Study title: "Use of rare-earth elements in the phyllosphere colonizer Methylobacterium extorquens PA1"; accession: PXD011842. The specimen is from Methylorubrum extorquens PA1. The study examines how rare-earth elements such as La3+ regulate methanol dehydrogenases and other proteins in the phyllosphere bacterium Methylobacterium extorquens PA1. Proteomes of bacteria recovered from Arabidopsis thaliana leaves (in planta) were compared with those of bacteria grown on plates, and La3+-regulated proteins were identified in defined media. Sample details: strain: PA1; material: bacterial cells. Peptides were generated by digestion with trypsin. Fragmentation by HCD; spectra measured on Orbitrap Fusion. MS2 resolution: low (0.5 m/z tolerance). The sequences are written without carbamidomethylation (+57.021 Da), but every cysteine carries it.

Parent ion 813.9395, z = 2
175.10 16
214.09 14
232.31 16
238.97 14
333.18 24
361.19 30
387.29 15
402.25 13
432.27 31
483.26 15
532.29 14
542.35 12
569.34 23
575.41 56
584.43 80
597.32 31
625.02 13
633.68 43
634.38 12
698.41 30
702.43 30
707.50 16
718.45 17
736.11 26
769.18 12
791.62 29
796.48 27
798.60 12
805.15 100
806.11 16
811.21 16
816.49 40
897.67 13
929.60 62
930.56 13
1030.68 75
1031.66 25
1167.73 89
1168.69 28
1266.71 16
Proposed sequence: GVGFVHTLNGSGVAVGR
Probability: 99%
Modifications: none
Formula: C71H115N23O21
Monoisotopic mass: 1625.8638 Da
Mass error: +0.4 ppm
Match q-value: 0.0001
Protein: Serine--tRNA ligase (serS, A9VY49)
Location: 375-391
Organism: Methylorubrum extorquens
Measured neutral mass: 1625.864 Da
Marked peaks: y1+ (175.10), b3+ (214.09), y2+ (232.31), a4+ (333.18), b4+ (361.19), y4+ (402.25), a5+ (432.27), a6+ (569.34), y12++ (584.43), b6+ (597.32), y13-H2O++ (625.02), b7+ (698.41), y8+ (702.43), y14++ (707.50), y15++ (736.11), precursor-H2O++ (805.15), y9+ (816.49), y10+ (929.60), y10+ isotope (930.56), y11+ (1030.68), y11+ isotope (1031.66), y12+ (1167.73), y12+ isotope (1168.69), y13+ (1266.71)